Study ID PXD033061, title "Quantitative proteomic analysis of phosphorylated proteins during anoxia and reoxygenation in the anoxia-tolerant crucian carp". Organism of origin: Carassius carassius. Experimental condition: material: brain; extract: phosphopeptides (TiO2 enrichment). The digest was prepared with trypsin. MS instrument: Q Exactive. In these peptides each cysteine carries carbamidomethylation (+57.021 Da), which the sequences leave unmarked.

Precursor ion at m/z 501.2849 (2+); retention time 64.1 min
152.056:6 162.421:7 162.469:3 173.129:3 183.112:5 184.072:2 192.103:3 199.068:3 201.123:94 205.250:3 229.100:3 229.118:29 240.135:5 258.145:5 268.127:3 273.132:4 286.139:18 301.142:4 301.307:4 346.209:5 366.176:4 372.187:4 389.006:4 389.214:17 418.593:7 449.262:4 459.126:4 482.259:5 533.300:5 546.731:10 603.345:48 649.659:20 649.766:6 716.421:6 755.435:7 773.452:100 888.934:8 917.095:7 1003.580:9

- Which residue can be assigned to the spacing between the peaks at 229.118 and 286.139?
  The spacing of 57.021 matches glycine (G), whose residue mass is 57.021.

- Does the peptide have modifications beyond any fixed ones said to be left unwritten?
  None.

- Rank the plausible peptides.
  {"DLGLTLNQK": 0.98}

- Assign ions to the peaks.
  389.214 [y3]; 603.345 [y5]; 773.452 [y7]; 229.118 [b2]; 286.139 [b3]; 372.187 [y3-NH3]; 755.435 [y7-H2O]; 268.127 [b3-H2O]; 482.259 [b5-H2O]; 201.123 [a2]; 258.145 [a3]

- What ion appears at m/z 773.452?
  The peak at m/z 773.452 is the ion y7, which here means the last 7 residues (GLTLNQK), charge 1+.

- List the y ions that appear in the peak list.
  y3, y5 and y7.